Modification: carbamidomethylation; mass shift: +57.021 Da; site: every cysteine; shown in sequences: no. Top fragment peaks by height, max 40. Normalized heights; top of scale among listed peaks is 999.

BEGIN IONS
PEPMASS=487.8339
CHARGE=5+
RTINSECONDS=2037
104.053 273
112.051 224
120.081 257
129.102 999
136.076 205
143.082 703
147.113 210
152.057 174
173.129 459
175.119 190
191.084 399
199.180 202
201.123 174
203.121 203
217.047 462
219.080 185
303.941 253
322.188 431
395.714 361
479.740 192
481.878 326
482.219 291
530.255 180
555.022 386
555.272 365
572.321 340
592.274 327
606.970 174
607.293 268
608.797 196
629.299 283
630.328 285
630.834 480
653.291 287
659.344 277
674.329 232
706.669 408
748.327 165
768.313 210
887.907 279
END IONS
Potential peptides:
* SMVNTKPEKAEEDSEEAREQK - 60%
Neutral mass: 2434.133 Da
Labelled peaks: 104.053 -> imm(M); 129.102 -> y1-H2O; 147.113 -> y1; 191.084 -> a2; 219.080 -> b2; 592.274 -> y15³⁺; 706.669 -> y18³⁺; 887.907 -> y15²⁺

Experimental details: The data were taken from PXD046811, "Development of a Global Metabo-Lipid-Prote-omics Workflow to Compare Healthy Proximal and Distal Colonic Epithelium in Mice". The sample was taken from Mus musculus. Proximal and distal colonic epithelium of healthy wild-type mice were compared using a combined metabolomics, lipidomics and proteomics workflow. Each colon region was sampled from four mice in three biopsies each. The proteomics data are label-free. MTBE/MeOH/NH4Cl extraction; protein pellet lysed in urea, reduced, alkylated, trypsin digested, C18 desalted; nanoLC Q Exactive HF-X, DDA, positive mode. Conditions of this sample: genotype: wild type; health: healthy. Digestion protease: trypsin. MS2 spectra: HCD, acquired on Q Exactive HF-X.